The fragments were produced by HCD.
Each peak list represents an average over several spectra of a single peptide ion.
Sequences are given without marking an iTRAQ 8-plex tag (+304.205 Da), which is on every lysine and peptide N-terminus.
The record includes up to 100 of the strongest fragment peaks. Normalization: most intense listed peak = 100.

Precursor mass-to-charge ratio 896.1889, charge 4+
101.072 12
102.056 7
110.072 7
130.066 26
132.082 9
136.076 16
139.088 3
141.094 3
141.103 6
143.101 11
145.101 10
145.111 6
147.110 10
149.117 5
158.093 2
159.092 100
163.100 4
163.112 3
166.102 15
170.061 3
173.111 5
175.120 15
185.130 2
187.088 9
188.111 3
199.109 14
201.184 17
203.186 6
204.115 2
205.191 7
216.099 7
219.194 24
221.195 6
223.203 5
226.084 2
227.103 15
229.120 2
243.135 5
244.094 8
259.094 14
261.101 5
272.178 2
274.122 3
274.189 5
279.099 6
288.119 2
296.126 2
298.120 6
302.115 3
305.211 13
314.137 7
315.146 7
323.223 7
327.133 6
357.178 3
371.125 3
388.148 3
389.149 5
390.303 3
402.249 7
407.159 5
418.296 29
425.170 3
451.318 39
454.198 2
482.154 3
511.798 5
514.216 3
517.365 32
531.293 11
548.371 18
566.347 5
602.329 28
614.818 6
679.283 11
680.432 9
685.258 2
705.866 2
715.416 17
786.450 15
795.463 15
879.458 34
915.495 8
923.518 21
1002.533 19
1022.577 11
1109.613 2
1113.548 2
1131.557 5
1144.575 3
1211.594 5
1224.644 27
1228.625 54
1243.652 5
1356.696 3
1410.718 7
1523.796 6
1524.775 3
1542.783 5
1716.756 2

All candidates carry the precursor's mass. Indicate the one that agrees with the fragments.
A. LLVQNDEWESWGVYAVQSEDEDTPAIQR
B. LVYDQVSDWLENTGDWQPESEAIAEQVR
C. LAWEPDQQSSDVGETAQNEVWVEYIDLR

LVYDQVSDWLENTGDWQPESEAIAEQVR, candidate B. b and y ion matches: 2 for A, 24 for B and 3 for C.

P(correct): 99%
Marked peaks:
y1 +R	175.120
y2 +V	274.189
y3 +Q	402.249
y4 +E	531.293
y5 +A	602.329
y6 +I	715.416
y7 +A	786.450
y8 +E	915.495
y9 +S	1002.533
y10 +E	1131.557
y11 +P	1228.625
y11²⁺	614.818
y12 +Q	1356.696
y13 +W	1542.783
b1 +L	418.296
b2 +V	517.365
b3 +Y	680.432
b4 +D	795.463
b5 +Q	923.518
b6 +V	1022.577
b7 +S	1109.613
b8 +D	1224.644
b9 +W	1410.718
b10 +L	1523.796
y1-NH3	158.093
y10-H2O	1113.548
y11-NH3	1211.594
y13-H2O	1524.775
a1	390.303
int. AI	185.130
int. PE-CO	199.109
int. NT	216.099
int. PE	227.103
int. LE	243.135
int. DQ	244.094
int. DW-CO	274.122
int. YD	279.099
int. SEA	288.119
int. PES-H2O	296.126
int. DW	302.115
int. PES	314.137
int. WQ	315.146
int. LEN	357.178
int. NTGD	388.148
int. SDW	389.149
int. YDQ	407.159
int. PESEA	514.216
immonium Q	101.072
immonium E	102.056
immonium Y	136.076
immonium W	159.092
whole tag	305.211